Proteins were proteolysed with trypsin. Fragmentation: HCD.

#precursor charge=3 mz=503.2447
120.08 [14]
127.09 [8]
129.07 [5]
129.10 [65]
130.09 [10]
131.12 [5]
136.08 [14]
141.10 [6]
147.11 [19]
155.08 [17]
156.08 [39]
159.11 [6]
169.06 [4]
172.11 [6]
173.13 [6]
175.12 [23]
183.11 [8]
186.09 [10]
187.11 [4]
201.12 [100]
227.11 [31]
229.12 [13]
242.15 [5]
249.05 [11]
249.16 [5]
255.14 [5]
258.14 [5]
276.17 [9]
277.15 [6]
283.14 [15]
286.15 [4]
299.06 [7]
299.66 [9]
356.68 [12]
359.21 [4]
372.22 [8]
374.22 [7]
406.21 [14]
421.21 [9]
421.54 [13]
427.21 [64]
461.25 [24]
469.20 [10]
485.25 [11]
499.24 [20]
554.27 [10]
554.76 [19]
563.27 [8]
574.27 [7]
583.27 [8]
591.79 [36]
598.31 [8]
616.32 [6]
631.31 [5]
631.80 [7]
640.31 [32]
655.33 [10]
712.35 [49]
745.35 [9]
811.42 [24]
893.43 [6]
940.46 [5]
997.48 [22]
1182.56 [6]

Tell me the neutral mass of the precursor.
It is 1506.712 Da, since (m/z − 1.00728) × 3 gives that value.

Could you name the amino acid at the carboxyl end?
R (arginine).

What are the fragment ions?
internal-PG-CO 127.09; internal-PG 155.08; y(1) 175.12; internal-GQ 186.09; a(2) 201.12; b(2) 229.12; internal-PGQ 283.14; y(5)^2 299.66; y(7)^2 356.68; y(3) 374.22; y(8)^2 406.21; y(13)^3 427.21; y(4) 461.25; internal-PGQGE 469.20; y(10)^2 499.24; y(11)-H2O^2 554.27; y(11)-NH3^2 554.76; y(11)^2 563.27; y(12)-NH3^2 583.27; y(12)^2 591.79; y(5) 598.31; y(13)-H2O^2 631.31; b(13)^2 631.80; y(13)^2 640.31; y(6) 655.33; y(7) 712.35; y(8) 811.42; y(9) 940.46; y(10) 997.48; y(12) 1182.56

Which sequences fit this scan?
DLPGQGEVGGHSQAR
Confidence: 99%